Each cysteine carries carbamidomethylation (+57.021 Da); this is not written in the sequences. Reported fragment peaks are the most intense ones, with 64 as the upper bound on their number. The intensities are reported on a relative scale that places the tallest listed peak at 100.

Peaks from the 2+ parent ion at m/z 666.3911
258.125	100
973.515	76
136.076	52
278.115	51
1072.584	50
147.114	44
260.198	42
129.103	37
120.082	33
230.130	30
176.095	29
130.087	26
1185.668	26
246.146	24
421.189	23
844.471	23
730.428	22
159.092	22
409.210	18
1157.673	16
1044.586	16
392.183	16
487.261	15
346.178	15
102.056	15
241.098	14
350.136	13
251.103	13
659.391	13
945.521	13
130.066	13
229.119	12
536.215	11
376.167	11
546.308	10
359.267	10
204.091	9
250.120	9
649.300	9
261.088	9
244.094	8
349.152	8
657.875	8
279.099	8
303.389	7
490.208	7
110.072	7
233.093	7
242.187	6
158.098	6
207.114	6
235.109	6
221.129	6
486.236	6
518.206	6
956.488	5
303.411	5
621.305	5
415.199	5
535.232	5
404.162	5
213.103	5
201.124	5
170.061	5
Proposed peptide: RIFELANEVLK (prob. 99%)
Molecular formula: C61H102N16O17 | Calculated monoisotopic mass: 1330.7609 Da | Precursor error: +5.1 ppm | Explained intensity: 45% | Bonds covered: 7 of 10 | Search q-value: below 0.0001 | Taxon: Drosophila melanogaster | Order taken from the database: R1-E4
Matched peaks: 102.056 -> imm(E), 120.082 -> imm(F), 129.103 -> y1-H2O, 130.087 -> y1-NH3, 147.114 -> y1, 242.187 -> y2-H2O, 260.198 -> y2, 359.267 -> y3, 487.261 -> b8++, 546.308 -> b4, 657.875 -> precursor-NH3++, 659.391 -> b5, 730.428 -> b6, 844.471 -> b7, 945.521 -> a8, 956.488 -> b8-NH3, 973.515 -> b8, 1044.586 -> y9-H2O, 1072.584 -> b9, 1157.673 -> a10, 1185.668 -> b10

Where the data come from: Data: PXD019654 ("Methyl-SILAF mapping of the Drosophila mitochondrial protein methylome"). The sample was obtained from Drosophila melanogaster. For digestion, trypsin was used. These are HCD spectra.